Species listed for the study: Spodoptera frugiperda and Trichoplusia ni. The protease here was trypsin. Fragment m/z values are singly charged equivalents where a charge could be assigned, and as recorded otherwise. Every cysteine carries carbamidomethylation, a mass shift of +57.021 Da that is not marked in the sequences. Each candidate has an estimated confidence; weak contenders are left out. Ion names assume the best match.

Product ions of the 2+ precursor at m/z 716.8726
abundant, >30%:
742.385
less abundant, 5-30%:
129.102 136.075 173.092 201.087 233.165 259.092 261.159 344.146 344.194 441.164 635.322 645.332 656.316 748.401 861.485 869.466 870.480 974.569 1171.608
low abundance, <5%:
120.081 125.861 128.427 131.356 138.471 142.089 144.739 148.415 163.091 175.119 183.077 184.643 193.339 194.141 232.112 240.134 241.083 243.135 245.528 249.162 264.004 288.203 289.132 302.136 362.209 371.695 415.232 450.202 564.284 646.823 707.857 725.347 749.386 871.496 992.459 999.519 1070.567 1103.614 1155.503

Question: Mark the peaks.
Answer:
564.284	y4
635.322	y5 +A
748.401	y6 +I
861.485	y7 +I
974.569	y8 +L
1103.614	y9 +E
201.087	b2 +EA
869.466	b8
129.102	y1-H2O
183.077	b2-H2O
441.164	b4-H2O
173.092	a2
302.136	a3
707.857	precursor-H2O 2+

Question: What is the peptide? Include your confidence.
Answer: EAEELIIAECKK
Estimated probability: 99%

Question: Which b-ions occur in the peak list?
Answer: b2 and b8.

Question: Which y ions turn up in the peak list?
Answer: y4, y5, y6, y7, y8 and y9.